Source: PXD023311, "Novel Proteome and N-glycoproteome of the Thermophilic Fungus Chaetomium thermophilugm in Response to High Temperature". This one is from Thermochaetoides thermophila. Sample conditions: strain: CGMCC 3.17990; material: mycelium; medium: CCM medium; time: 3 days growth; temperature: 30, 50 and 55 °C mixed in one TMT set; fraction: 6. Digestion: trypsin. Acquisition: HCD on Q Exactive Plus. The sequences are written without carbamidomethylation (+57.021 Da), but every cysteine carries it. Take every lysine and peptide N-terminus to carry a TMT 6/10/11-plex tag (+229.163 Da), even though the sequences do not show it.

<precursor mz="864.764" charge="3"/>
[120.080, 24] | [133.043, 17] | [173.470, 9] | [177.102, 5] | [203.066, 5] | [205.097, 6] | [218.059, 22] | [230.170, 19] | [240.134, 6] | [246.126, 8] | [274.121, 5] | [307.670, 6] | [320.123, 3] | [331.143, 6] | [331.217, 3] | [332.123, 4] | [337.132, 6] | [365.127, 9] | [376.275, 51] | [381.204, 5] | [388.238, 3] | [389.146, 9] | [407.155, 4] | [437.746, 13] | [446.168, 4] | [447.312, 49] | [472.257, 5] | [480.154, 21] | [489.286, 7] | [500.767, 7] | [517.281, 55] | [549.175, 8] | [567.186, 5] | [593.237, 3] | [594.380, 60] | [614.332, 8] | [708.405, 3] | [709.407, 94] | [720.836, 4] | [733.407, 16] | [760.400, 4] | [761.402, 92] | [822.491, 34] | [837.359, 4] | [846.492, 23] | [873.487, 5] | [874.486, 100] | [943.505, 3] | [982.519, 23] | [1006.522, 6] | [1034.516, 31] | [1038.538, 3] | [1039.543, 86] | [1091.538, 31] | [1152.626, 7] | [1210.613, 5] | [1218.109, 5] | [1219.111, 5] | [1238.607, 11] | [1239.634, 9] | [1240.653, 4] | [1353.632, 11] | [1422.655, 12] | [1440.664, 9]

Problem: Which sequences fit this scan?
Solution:
  TGEPFICGFDSIGCIDFAK, 0.99

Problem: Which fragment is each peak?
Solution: {"imm. F": 120.080, "imm. C(cam)": 133.043, "int. GF-CO": 177.102, "int. DS": 203.066, "int. GF": 205.097, "int. CG": 218.059, "whole tag": 230.170, "int. IC-CO": 246.126, "int. IC": 274.121, "int. GFD": 320.123, "int. ICG": 331.143, "b1": 331.217, "int. CGF": 365.127, "y1": 376.275, "b2": 388.238, "int. CID": 389.146, "int. GFDS": 407.155, "int. GCID": 446.168, "y2": 447.312, "int. CGFD": 480.154, "a3": 489.286, "b3": 517.281, "y3": 594.380, "b4": 614.332, "y4": 709.407, "a5": 733.407, "b5": 761.402, "y5": 822.491, "a6": 846.492, "b6": 874.486, "y6": 982.519, "a7": 1006.522, "b7": 1034.516, "y7": 1039.543, "b8": 1091.538, "y8": 1152.626, "a9": 1210.613, "b9": 1238.607, "b10": 1353.632, "b11-H2O": 1422.655, "b11": 1440.664}